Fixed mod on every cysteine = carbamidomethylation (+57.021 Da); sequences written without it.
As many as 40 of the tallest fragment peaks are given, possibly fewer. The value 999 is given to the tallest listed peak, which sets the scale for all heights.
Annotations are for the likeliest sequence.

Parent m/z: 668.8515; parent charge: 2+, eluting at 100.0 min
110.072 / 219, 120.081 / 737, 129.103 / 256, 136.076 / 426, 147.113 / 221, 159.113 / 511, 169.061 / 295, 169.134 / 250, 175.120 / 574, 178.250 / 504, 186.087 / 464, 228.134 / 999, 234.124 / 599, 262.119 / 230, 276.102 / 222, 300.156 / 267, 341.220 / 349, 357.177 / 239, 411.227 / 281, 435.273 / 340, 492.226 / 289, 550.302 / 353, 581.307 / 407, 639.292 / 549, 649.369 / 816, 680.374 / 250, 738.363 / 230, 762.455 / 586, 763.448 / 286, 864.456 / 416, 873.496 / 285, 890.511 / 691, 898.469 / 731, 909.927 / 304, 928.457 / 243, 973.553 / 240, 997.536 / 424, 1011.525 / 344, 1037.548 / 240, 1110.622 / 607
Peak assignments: {"y_1": 175.120, "y_3": 435.273, "y_4": 550.302, "y_5": 649.369, "y_6": 762.455, "y_7": 890.511, "y_8": 1037.548, "b_3": 300.156, "y_8-CH4SO": 973.553, "b_2-H2O": 169.061, "imm(F)": 120.081}
Best hit: GEIM[Oxidation]QIVDIFR (confident, 99%)
Modified residues: oxidation on M4
Molecular formula: C59H97N15O18S
Calculated monoisotopic mass: 1335.6857 Da
Bonds covered: 7 of 10
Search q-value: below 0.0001
Further peaks fit a co-eluting peptide: VQLVGFGTFEIK, charge 2, m/z 669.38; its peaks: y_1 147.113, b_2 228.134, b_3 341.220, y_8 898.469, y_9 997.536, y_10 1110.622

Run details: The material is from Moorella thermoacetica ATCC 39073. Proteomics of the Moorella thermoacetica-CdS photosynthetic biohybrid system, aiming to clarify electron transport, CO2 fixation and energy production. Proteins were proteolysed with trypsin. Setup: Orbitrap Fusion Lumos, HCD.